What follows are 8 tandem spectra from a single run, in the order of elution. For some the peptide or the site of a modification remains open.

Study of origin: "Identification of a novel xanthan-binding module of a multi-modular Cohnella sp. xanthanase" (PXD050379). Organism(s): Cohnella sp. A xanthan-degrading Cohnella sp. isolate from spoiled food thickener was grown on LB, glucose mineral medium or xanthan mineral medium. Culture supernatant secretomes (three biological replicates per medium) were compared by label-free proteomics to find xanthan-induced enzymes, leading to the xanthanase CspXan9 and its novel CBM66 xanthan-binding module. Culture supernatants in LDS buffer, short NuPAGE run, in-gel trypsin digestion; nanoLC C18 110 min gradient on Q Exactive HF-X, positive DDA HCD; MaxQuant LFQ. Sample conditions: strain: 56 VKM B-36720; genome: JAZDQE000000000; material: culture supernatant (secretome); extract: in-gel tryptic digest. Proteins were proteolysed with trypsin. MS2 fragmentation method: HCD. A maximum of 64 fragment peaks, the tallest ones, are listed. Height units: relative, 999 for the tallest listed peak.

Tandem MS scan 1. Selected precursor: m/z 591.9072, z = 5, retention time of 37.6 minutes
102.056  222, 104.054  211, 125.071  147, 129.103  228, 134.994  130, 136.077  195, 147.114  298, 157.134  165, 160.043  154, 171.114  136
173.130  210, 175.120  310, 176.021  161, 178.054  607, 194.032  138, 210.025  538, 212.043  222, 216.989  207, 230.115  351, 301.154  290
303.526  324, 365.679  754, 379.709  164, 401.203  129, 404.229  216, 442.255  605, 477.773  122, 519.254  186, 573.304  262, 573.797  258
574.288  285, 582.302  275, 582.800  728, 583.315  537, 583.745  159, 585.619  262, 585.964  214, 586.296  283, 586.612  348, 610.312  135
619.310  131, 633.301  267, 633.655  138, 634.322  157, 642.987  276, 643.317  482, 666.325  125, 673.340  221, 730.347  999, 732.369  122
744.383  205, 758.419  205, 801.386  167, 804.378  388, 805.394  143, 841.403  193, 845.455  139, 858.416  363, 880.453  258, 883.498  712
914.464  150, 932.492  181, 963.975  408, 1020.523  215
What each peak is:
imm(M) 104.054
y1 175.120
internal SAA 230.115
internal AQT 301.154
y7++ 365.679
y8++ 401.203
y4 404.229
y5 519.254
b17+++ 586.296
b18+++ 619.310
y6 633.301
b19+++ 642.987
b19+++ isotope 643.317
y7 730.347
y8 801.386
y17++ 880.453
y9 914.464
b19++ 963.975
b20++ 1020.523
Peptide matches: {"NKAQTHLTSAAADM(ox)KGDVAILAPNDGTAR with an M+2 precursor": "90%"}
Matched intensity: 34%
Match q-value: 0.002

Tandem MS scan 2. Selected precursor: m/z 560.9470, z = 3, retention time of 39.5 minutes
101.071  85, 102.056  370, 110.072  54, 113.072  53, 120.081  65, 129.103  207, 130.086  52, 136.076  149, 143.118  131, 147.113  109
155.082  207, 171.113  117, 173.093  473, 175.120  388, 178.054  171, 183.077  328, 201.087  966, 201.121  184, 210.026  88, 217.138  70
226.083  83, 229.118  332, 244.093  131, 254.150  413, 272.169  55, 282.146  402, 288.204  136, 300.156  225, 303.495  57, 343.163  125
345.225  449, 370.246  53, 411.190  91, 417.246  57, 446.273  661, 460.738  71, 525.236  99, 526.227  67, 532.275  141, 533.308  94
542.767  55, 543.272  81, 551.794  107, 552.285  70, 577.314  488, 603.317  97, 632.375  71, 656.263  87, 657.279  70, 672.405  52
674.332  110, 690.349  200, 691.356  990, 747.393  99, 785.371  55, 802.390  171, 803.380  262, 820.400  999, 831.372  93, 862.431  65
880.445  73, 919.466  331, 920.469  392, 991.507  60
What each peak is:
imm(Q) 101.071
imm(E) 102.056
imm(Y) 136.076
y1 175.120
y2 288.204
b4 370.246
y3 417.246
y4 532.275
b5 533.308
y5 603.317
b6 632.375
y6 690.349
y6 isotope 691.356
b7 747.393
b8 862.431
Peptide matches: {"KGLAYVDDQSADEIR with an M+1 precursor": "85%"}
Matched intensity: 23%
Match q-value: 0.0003

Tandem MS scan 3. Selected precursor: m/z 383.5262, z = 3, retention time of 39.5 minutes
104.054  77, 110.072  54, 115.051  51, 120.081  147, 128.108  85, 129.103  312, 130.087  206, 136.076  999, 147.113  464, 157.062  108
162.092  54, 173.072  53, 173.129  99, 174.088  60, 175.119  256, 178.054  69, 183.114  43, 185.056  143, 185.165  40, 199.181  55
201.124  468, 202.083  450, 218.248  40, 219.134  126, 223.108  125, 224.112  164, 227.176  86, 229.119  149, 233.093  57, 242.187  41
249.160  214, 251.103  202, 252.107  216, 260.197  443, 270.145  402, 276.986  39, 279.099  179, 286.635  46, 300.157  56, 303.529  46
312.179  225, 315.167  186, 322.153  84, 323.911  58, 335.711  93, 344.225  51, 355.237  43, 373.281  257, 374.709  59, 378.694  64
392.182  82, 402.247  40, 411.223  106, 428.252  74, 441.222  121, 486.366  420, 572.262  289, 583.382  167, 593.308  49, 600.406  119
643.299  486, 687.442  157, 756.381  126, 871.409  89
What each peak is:
imm(M) 104.054
imm(H) 110.072
imm(Y) 136.076
y1 175.119
a2 249.160
y4++ 286.635
internal DLA 300.157
y2 312.179
y5++ 322.153
y6++ 378.694
b3 392.182
y3 441.222
y4 572.262
y5 643.299
y6 756.381
y7 871.409
Peptide matches: {"LYDLAMEHR with an M+1 precursor": "99%"}
Matched intensity: 32%
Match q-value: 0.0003

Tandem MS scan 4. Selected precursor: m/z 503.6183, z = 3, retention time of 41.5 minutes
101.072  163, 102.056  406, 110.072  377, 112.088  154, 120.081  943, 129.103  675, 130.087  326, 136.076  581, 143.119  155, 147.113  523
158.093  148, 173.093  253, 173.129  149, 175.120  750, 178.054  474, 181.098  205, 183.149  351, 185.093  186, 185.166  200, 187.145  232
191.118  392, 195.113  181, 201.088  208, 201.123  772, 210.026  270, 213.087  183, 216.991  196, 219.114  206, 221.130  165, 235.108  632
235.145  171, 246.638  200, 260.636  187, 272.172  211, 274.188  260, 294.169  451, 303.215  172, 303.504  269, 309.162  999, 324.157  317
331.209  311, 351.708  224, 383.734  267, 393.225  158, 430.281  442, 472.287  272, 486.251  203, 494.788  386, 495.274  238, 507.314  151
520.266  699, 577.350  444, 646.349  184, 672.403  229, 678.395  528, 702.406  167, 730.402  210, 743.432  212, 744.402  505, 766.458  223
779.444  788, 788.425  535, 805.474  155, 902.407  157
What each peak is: none
Peptide matches: not identified

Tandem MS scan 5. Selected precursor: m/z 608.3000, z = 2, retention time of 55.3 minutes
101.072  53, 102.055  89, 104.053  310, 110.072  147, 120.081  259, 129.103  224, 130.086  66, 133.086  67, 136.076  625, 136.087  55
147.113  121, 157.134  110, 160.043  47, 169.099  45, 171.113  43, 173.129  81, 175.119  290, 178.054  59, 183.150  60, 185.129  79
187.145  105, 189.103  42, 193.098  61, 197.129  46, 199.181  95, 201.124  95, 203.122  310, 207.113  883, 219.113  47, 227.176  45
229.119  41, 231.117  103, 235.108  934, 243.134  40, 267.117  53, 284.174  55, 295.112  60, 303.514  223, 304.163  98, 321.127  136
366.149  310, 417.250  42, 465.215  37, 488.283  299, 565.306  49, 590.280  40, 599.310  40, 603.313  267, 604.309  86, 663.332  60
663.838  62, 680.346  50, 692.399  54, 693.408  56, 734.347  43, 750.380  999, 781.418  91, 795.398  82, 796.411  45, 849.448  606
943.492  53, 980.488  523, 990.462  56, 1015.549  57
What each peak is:
imm(E) 102.055
imm(M) 104.053
imm(F) 120.081
imm(Y) 136.076
internal AL-CO 157.134
y1 175.119
internal AL 185.129
internal MV-CO 203.122
a2 207.113
internal MV 231.117
b2 235.108
internal LE 243.134
internal YM-CO 267.117
internal YM 295.112
y2 304.163
b3 366.149
y3 417.250
b4 465.215
y4 488.283
y5 603.313
y6 750.380
y7 849.448
y8 980.488
Peptide matches: {"AYMVFDALER with an M+1 precursor": "99%"}
Matched intensity: 71%
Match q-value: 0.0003

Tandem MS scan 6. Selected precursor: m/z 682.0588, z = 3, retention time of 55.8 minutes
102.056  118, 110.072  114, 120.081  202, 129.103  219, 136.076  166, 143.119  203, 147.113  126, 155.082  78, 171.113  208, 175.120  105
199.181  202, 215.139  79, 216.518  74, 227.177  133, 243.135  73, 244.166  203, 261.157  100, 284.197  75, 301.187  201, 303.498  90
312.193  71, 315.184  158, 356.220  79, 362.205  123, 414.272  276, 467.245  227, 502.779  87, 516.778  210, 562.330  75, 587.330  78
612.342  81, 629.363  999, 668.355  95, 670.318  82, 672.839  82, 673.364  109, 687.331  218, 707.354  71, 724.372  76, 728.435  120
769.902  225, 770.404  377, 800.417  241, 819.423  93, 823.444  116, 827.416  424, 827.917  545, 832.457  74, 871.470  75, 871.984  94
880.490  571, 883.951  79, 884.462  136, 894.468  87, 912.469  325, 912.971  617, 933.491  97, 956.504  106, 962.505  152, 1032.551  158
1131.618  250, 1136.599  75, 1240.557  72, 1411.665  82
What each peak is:
imm(E) 102.056
imm(H) 110.072
y1-H2O 129.103
a2 143.119
y1 147.113
b2 171.113
y2 261.157
b3 284.197
internal IPT 312.193
y6++ 315.184
y3 362.205
y16+++ 587.330
y6-NH3 612.342
y6 629.363
y12++ 668.355
y7 728.435
y15-NH3++ 823.444
y16-NH3++ 871.984
y16++ 880.490
Peptide matches: {"LGIPTLLHEQNVVPGLTNK with an M+1 precursor": "90%"}
Matched intensity: 33%
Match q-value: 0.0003

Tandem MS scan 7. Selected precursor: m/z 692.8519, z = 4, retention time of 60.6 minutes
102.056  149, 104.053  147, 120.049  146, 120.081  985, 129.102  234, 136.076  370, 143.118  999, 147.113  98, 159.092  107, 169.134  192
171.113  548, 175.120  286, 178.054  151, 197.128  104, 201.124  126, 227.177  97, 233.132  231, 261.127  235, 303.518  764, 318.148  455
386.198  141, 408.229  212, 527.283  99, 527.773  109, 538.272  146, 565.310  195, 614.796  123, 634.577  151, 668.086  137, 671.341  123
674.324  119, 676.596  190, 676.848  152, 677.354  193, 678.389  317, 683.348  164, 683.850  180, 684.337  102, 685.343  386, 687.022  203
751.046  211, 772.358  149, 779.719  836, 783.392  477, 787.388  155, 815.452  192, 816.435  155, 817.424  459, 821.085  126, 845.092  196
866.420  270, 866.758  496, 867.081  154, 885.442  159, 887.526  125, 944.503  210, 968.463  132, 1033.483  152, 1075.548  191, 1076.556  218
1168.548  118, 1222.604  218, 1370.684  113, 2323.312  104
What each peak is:
imm(E) 102.056
imm(M) 104.053
imm(F) 120.081
imm(Y) 136.076
a2 143.118
internal PV-CO 169.134
b2 171.113
y1 175.120
internal PV 197.128
internal IS 201.124
internal LM(ox)-CO 233.132
internal LM(ox) 261.127
b3 318.148
y6++ 408.229
y8++ 538.272
y4 565.310
prec-CH4SO++++ 676.596
prec-CH4SO++++ isotope 676.848
y5 678.389
y10++ 685.343
y19+++ 779.719
y12++ 783.392
y6 815.452
y20+++ 817.424
y21+++ 866.420
y21+++ isotope 866.758
y7 944.503
b17-NH3++ 968.463
y16++ 1033.483
y8 1075.548
y8 isotope 1076.556
y9 1222.604
Peptide matches: {"GLM(ox)ISAIRDNDPVFFMEHLNLYR with an M+1 precursor": "95%"}
Matched intensity: 66%
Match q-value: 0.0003

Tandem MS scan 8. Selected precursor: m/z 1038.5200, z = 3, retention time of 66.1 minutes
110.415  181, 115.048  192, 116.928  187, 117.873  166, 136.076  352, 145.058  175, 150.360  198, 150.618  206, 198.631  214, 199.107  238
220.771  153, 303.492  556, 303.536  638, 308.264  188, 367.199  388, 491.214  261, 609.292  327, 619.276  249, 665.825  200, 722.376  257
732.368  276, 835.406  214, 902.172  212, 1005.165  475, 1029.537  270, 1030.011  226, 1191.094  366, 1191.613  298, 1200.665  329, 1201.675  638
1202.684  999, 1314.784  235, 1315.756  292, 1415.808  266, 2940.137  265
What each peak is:
imm(Y) 136.076
b2 199.107
b4 491.214
b5 619.276
y14++ 835.406
y21++ 1191.094
Peptide matches: {"TPYEQLDDLAALLN(deam)VEDQKQAFLDSFK with an M+1 precursor": "35%", "TPYEQLDDLAALLNVEDQKQ(deam)AFLDSFK with an M+1 precursor": "15%", "TPYEQLDDLAALLNVEDQ(deam)KQAFLDSFK with an M+1 precursor": "10%"}